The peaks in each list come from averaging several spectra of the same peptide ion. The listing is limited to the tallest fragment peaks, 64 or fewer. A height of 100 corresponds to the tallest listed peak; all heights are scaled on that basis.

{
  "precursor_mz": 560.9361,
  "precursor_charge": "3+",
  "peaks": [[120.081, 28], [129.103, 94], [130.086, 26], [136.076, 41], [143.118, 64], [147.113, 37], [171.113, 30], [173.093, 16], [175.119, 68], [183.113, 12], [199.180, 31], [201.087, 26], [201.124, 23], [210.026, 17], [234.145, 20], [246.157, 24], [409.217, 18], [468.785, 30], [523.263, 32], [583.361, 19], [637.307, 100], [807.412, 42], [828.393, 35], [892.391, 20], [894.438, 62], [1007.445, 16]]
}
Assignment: GNKEETQSGLNNYAR
Certainty: 0.99
Modifications: none
Calculated monoisotopic mass: 1679.7863 Da
Share of listed intensity explained: 52%
Residues whose order the peaks leave open: G1-Q7, G9-L10
Fragment matches: 136.076 Y immonium | 143.118 int. GL-CO | 171.113 int. GL | 175.119 y(1) | 246.157 y(2) | 409.217 y(3) | 523.263 y(4) | 637.307 y(5) | 807.412 y(7) | 894.438 y(8)

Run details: Sample from Escherichia coli. For these spectra the fragmentation method was HCD.